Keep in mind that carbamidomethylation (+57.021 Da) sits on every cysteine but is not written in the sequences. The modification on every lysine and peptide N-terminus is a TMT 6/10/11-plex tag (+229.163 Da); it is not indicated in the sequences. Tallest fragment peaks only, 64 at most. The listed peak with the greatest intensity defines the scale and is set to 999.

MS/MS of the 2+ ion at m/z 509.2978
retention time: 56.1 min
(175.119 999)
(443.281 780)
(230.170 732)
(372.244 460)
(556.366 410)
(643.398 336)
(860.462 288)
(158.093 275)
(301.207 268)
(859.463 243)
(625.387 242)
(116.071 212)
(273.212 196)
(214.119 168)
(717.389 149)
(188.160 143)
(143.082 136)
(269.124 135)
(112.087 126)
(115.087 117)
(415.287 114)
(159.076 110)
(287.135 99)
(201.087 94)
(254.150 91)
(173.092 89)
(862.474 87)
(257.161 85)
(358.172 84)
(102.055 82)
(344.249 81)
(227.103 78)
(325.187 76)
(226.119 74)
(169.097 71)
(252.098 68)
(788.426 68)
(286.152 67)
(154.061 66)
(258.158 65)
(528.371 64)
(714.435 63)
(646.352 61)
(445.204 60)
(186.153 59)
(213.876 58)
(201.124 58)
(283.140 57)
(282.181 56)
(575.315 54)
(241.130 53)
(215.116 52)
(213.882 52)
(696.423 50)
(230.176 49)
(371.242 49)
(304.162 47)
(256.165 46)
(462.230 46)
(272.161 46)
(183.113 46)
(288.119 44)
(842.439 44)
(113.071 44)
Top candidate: AAALSAER
Probability correct: 99%
Could also be: -
PTMs: only the fixed ones
Precursor error: -0.7 ppm
Bond coverage: 7 of 7
Precursor neutral mass: 1016.581 Da
Order taken from the database: none
Fragment matches: 175.119 [y1], 304.162 [y2], 462.230 [y4], 575.315 [y5], 646.352 [y6], 717.389 [y7], 301.207 [b1], 372.244 [b2], 443.281 [b3], 556.366 [b4], 643.398 [b5], 714.435 [b6], 158.093 [y1-NH3], 286.152 [y2-H2O], 287.135 [y2-NH3], 358.172 [y3-NH3], 445.204 [y4-NH3], 625.387 [b5-H2O], 696.423 [b6-H2O], 273.212 [a1], 344.249 [a2], 415.287 [a3], 528.371 [a4], 115.087 [AA-CO internal], 143.082 [AA internal], 159.076 [SA internal], 173.092 [AE-CO internal], 183.113 [LS-H2O internal], 201.087 [AE internal], 201.124 [LS internal], 254.150 [ALS-H2O internal], 256.165 [AAL internal], 272.161 [ALS internal], 288.119 [SAE internal], 102.055 [imm E], 112.087 [imm R-NH3], 230.170 [cleaved tag]

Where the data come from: Material from Drosophila melanogaster was analysed. Sample conditions: material: whole embryos; time: 3-5 h after egg laying (post-MZT); extract: iPOND streptavidin pull-down of EdU-labelled nascent chromatin; multiplexed conditions: EdU pulse and thymidine chase replicates. The digestion used trypsin. Note that fragmentation was by HCD.